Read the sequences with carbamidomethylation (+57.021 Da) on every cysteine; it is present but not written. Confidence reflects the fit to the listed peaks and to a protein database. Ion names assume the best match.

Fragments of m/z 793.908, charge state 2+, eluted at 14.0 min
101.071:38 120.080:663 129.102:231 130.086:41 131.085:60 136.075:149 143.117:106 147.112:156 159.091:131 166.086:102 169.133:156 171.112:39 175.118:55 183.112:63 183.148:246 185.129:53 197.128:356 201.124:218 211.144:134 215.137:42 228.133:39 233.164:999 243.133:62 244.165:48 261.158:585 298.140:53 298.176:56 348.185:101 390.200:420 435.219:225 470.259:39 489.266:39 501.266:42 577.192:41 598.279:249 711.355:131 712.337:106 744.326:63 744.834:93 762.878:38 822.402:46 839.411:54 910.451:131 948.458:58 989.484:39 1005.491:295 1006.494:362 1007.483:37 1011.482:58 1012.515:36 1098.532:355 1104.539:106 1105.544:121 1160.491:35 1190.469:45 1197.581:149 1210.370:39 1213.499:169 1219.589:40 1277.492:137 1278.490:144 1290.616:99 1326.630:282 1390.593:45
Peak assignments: 147.11 [y1 +K], 348.19 [y3 +SN], 435.22 [y4 +S], 598.28 [y5 +Y], 711.36 [y6 +I], 839.41 [y7 +Q], 910.45 [y8 +A], 1011.48 [y9 +T], 1098.53 [y10 +S], 1197.58 [y11 +V], 1326.63 [y12 +E], 261.16 [b2 +FI], 390.20 [b3 +E], 489.27 [b4 +V], 129.10 [y1-H2O], 130.09 [y1-NH3], 822.40 [y7-NH3], 233.16 [a2], 215.14 [internal-IE-CO], 243.13 [internal-IE], 101.07 [imm Q], 120.08 [imm F], 136.08 [imm Y]
Leading candidate: FIEVSTAQIYSSNK
Match confidence: 95%
Calculated mass: 1585.7988 Da
Share of listed intensity explained: 56%
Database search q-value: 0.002
Source protein: NAD-dependent epimerase/dehydratase family protein (DDB_G0276473, Q86HU8)
Protein positions: 124-137

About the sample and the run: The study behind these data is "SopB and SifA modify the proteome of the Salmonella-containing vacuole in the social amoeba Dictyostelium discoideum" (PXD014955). Species in the dataset: Dictyostelium discoideum and Salmonella enterica subsp. enterica serovar Typhimurium str. 14028S. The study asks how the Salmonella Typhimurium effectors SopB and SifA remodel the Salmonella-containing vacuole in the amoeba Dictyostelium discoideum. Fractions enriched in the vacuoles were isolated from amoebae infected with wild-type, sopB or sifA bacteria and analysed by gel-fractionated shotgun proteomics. The sample: fraction: gel slice 7. The protease used was trypsin. Peptides were fragmented with HCD and the spectra were recorded on Q Exactive.